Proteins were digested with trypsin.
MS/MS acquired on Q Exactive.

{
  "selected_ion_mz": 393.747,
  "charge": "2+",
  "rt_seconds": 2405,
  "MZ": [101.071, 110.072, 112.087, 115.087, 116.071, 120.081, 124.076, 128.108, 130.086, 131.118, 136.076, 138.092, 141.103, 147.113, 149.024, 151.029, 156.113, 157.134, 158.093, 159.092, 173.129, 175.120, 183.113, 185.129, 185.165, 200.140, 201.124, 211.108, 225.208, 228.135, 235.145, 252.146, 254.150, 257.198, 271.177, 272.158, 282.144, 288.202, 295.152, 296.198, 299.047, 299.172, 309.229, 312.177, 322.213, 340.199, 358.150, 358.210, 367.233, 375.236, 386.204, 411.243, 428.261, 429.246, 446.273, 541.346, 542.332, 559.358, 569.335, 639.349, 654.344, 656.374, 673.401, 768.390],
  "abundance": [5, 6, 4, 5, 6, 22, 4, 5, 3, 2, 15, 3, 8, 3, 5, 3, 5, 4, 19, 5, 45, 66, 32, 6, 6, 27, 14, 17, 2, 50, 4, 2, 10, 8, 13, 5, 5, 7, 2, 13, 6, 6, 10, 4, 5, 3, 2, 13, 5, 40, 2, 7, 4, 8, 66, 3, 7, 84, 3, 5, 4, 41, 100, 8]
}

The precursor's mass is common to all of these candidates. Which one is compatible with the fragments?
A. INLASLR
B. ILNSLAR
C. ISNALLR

The answer is A. Matched b and y ions stand at 7 for A, 3 for B and 5 for C.

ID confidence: 0.99
Interpreted peaks: 112.087 = immonium R-17, 157.134 = int LA-28, 158.093 = y1-17, 173.129 = int SL-28, 175.120 = y1, 183.113 = int SL-18, 185.129 = int LA, 200.140 = a2, 201.124 = int SL, 211.108 = b2-17, 228.135 = b2, 271.177 = y2-17, 288.202 = y2, 299.172 = int NLA, 358.210 = y3-17, 375.236 = y3, 386.204 = int NLAS, 428.261 = y4-18, 429.246 = y4-17, 446.273 = y4, 541.346 = y5-18, 542.332 = y5-17, 559.358 = y5, 656.374 = y6-17, 673.401 = y6